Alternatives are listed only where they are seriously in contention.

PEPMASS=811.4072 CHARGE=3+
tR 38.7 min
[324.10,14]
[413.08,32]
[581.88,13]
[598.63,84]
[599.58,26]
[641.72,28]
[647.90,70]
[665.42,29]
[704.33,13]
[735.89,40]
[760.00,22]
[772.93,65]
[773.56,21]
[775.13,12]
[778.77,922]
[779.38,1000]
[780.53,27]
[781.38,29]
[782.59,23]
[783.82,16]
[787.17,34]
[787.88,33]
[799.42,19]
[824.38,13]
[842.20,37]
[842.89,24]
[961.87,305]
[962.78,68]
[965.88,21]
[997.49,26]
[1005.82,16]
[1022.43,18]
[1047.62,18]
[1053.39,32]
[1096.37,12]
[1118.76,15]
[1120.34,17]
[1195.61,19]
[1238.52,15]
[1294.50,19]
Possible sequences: {"[+42.0106]-S[+79.9663]ETAPAASSTLVPAPVEKPSSKR": 0.85, "[+42.0106]-SET[+79.9663]APAASSTLVPAPVEKPSSKR": 0.05}
Modifications: acetylation on the N-terminus and phosphorylation on S1 | Precursor error: +0.1 ppm | Bond coverage: 4 of 22 | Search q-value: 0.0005 | Protein match: Histone H1t (H1-6, Q07133) | Residues: 2-24 | Protein's organism: Mus musculus | Measured neutral mass: 2431.200 Da
Peak identities (top candidate):
778.77 → p-98^3
961.87 → y(19)^2
598.63 → y(11)^2
647.90 → y(12)^2
842.20 → y(16)^2
413.08 → b(4)-98

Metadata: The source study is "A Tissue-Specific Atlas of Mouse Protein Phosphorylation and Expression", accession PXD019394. Sample: Mus musculus. Sample conditions: run type: fraction series; material: testis; extract: phosphopeptides, SCX-IMAC enrichment; fraction: 10. Digested with trypsin. The fragmentation method was CID, and the measurements were made on LTQ Orbitrap. Fragments were measured at unit resolution, so match them within 0.5 m/z.